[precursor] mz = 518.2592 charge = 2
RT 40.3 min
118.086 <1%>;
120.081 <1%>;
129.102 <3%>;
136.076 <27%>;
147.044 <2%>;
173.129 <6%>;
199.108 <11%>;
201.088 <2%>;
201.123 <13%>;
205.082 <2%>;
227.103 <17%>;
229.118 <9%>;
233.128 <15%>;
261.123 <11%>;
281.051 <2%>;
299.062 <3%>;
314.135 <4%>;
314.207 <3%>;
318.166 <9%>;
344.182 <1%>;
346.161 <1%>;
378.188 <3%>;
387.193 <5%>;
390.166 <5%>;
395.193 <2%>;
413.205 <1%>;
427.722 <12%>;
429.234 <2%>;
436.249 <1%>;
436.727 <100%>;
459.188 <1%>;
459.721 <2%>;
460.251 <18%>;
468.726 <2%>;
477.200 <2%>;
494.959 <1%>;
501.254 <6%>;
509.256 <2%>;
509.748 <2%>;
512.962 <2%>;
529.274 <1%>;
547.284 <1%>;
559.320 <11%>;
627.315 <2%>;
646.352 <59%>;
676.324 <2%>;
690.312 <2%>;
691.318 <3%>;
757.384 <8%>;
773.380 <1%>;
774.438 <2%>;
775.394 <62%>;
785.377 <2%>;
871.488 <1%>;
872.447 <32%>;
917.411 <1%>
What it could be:
1. YPESVGREV 99%
PTMs: none; Molecular formula: C45H70N12O16; Calculated monoisotopic mass: 1034.5033 Da; Precursor mass error: +0.6 ppm; Explained intensity: 82%; Species: Homo sapiens; Residues whose order the peaks leave open: G6-E8
Matched peaks:
y1 118.09
immonium Y 136.08
int PE-CO 199.11
int PE 227.10
y2-H2O 229.12
a2 233.13
b2 261.12
int PES 314.14
b3 390.17
int PESV 413.21
y8-H2O(2+) 427.72
y8(2+) 436.73
b4-H2O 459.19
b8(2+) 459.72
y4 460.25
b4 477.20
p-H2O(2+) 509.26
p-NH3(2+) 509.75
y5 559.32
y6 646.35
y7-H2O 757.38
y7 775.39
y8 872.45

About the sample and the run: Sample organism: Homo sapiens. Sample conditions: extract: HLA-I bound peptides (immunoprecipitation). Protease: none. Setup: Orbitrap Fusion Lumos, HCD.